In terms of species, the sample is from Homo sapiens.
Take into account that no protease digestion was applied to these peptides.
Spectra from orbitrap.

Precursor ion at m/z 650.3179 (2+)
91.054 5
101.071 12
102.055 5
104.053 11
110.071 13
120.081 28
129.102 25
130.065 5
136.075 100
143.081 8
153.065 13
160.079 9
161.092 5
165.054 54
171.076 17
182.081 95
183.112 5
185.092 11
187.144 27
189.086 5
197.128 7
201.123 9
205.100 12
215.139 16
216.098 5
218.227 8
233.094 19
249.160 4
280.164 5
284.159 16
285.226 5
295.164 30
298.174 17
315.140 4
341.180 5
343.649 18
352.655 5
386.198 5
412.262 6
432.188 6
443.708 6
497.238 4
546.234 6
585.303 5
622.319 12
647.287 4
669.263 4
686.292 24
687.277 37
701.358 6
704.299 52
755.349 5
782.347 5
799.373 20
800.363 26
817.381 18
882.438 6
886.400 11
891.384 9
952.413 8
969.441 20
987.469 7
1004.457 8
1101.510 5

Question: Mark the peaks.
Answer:
182.081: y1 +Y
295.164: y2 +L
233.094: b2 +MT
432.188: b4 +AQ
546.234: b5 +N
647.287: b6 +T
704.299: b7 +G
817.381: b8 +I
686.292: b7-H2O
687.277: b7-NH3
799.373: b8-H2O
800.363: b8-NH3
886.400: b9-H2O
987.469: b10-H2O
1101.510: b11-NH3
205.100: a2
161.092: int(ST-CO)
171.076: int(ST-H2O)
183.112: int(IS-H2O)
187.144: int(TL-CO)
189.086: int(ST)
197.128: int(TL-H2O)
201.123: int(IS)
215.139: int(TL)
216.098: int(NT)
101.071: immonium Q
104.053: immonium M
136.075: immonium Y

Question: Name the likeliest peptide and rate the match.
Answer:
#1 MTAQNTGISTLY, 0.99

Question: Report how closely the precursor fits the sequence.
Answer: Theory gives m/z 650.3161; the error is then +2.8 ppm.

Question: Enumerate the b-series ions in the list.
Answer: b2, b4, b5, b6, b7 and b8.